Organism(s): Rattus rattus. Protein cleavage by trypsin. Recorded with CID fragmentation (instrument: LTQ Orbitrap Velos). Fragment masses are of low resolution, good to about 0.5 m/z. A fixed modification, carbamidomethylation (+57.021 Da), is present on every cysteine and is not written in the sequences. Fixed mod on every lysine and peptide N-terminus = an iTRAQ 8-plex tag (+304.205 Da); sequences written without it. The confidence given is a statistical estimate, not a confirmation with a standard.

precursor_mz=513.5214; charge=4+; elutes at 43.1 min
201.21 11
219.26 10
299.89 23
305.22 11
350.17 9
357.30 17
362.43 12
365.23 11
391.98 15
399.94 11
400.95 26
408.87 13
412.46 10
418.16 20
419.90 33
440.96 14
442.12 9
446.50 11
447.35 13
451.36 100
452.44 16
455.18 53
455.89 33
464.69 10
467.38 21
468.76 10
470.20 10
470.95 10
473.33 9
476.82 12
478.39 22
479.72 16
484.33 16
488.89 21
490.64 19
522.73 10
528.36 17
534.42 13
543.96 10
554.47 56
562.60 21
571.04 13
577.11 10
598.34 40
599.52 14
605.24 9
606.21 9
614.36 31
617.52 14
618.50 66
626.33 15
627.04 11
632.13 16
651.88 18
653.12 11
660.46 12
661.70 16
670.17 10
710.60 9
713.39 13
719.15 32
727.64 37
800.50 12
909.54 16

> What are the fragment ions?
451.36 y1; 614.36 y2; 362.43 b3++; 419.90 b4++; 909.54 b5; 455.18 b5++; 554.47 b7++; 618.50 b8++; 719.15 b10++; 452.44 y1 13C

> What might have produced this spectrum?
RFDDAVVQSDM(+31.99)K
Conf.: 90%

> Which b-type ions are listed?
b3, b4, b5, b7, b8 and b10.

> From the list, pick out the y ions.
y1 and y2.